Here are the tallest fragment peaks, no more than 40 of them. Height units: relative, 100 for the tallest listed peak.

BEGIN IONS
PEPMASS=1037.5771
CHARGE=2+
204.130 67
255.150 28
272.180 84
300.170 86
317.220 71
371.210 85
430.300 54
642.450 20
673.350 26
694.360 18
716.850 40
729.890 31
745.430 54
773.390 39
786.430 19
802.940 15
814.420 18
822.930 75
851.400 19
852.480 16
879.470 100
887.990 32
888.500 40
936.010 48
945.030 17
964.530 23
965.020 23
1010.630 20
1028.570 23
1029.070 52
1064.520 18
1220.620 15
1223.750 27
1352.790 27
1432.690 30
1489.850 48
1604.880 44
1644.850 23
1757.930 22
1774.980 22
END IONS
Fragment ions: a2 272.180; b2 300.170; y3 317.220; b3 371.210; y4 430.300; y6 642.450; b12²⁺ 716.850; y13²⁺ 745.430; b13²⁺ 773.390; y14²⁺ 802.940; b14-NH3²⁺ 814.420; b14²⁺ 822.930; b7 851.400; y15²⁺ 852.480; b15²⁺ 879.470; y16²⁺ 887.990; b16²⁺ 936.010; b17²⁺ 964.530; y9 1010.630; precursor-H2O²⁺ 1028.570; precursor-NH3²⁺ 1029.070; b9 1064.520; b10 1220.620; y11 1223.750; y12 1352.790; b12 1432.690; y13 1489.850; y14 1604.880; b14 1644.850; b15 1757.930; y16 1774.980
Candidates:
1) WLAVDHENVRPDIVLLGK: very strong
Theoretical neutral mass: 2073.1371 Da | Bonds covered: 14 of 17 | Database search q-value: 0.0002 | Taxon: Rattus norvegicus

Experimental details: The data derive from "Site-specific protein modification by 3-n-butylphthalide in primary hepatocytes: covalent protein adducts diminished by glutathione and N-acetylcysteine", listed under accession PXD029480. Sample from Rattus norvegicus. Primary rat hepatocyte proteins digested and analysed by LC-MS/MS on a Q Exactive HF-X to identify 3-OH-NBP-modified Cys, Lys and Ser sites. Peptides were produced with trypsin as the protease. Tandem mass spectra were obtained on Q Exactive HF-X.